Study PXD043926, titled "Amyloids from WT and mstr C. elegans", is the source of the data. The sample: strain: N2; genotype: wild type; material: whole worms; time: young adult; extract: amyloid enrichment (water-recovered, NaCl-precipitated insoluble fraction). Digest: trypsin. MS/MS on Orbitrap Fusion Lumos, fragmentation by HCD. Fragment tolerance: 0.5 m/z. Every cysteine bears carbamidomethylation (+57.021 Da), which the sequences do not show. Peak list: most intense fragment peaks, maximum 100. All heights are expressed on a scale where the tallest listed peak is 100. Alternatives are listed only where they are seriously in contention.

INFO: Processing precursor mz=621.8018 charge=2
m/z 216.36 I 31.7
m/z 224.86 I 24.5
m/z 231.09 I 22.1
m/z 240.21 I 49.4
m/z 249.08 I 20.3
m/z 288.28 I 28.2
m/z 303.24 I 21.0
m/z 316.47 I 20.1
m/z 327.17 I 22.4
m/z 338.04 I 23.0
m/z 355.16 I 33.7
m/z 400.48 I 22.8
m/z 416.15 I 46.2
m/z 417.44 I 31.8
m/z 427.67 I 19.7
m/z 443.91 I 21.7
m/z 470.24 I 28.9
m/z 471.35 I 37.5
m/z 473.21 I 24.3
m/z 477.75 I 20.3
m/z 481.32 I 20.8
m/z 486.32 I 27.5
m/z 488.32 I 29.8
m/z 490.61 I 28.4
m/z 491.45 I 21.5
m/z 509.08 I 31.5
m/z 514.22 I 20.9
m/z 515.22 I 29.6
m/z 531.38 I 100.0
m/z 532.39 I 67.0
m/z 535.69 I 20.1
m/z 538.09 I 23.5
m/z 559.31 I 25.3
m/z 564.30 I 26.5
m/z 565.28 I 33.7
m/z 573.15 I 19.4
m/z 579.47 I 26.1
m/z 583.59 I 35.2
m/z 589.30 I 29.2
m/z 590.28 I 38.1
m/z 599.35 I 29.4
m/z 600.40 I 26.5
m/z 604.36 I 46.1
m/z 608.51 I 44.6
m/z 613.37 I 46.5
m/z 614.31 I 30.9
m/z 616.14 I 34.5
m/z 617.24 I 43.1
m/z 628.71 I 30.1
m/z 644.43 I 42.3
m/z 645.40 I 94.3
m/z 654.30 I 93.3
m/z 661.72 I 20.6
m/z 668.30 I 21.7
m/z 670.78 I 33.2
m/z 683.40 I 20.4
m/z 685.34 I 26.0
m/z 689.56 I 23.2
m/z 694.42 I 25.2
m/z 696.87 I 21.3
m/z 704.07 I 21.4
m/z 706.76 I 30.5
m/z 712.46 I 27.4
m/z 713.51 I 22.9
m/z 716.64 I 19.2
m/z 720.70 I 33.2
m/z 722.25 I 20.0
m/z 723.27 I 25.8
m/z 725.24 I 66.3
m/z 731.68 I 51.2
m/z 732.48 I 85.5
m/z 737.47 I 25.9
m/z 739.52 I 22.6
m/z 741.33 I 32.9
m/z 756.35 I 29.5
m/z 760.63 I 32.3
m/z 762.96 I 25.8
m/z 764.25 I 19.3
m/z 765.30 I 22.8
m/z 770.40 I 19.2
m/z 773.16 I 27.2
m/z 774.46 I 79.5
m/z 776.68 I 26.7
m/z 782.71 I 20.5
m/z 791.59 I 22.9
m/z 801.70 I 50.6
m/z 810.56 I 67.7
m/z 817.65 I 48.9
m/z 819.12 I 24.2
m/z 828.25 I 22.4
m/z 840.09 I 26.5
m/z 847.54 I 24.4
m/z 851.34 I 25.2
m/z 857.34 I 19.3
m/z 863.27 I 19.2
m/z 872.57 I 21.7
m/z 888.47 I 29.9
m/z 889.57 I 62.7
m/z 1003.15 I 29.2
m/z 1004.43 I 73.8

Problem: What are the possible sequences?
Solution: (pyro)-QKDDEIDQLR, very high

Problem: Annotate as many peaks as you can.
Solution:
mz,ion
288.28,y2
416.15,y3
531.38,y4
644.43,y5
888.47,y7
240.21,b2
355.16,b3
470.24,b4
599.35,b5
712.46,b6
694.42,b6-H2O
327.17,a3

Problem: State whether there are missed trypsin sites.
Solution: Total missed: 1 (after K2).

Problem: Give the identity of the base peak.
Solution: m/z 531.38: y4, the last 4 residues (DQLR), charge 1+.